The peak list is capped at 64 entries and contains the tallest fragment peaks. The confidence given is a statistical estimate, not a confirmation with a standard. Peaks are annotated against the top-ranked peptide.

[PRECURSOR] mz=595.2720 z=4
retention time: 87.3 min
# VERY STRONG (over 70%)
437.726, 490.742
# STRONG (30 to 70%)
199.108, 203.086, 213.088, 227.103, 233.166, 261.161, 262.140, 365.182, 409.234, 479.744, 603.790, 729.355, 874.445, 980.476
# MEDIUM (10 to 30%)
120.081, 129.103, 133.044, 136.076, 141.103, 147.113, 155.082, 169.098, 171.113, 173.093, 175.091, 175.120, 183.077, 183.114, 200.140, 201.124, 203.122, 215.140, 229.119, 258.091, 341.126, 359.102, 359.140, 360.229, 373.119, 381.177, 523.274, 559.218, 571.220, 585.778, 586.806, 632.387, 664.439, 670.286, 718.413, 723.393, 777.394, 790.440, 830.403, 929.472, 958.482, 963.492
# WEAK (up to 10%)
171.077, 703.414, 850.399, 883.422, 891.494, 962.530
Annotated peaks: y1+ at 175.120, y3+ at 409.234, y4+ at 523.274, y4++ at 262.140, y6+ at 723.393, y7+ at 883.422, y8+ at 980.476, y8++ at 490.742, y10++ at 603.790, b5+ at 559.218, b2-H2O+ at 183.077, b4-H2O+ at 381.177, a2+ at 173.093, int. PTC[+57.0215]-H2O at 341.126, int. PTC[+57.0215] at 359.140, int. C[+57.0215]PD at 373.119, int. PTC[+57.0215]PD at 571.220, int. PTC[+57.0215]PDV at 670.286, immonium C(cam) at 133.044
Hits:
1. EAPTC[+57.0215]PDVSTNPEPC[+57.0215]SLNPHR (90%)
Modifications: carbamidomethylation on C5 and carbamidomethylation on C15 | Elemental formula: C97H152N30O36S2 | Precursor mass error: +6.8 ppm | Explained intensity: 32% | Source protein: Mucin-2 (MUC2, Q02817)
Probably mixed in: LFVTPPEGSSR, 2+, precursor 595.32. Ions: b2+ at 261.161, b3+ at 360.229, y7+ at 729.355, y8+ at 830.403, y9+ at 929.472

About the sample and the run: Sample organism: Homo sapiens. The digesting enzyme was trypsin. The experiment used HCD for fragmentation.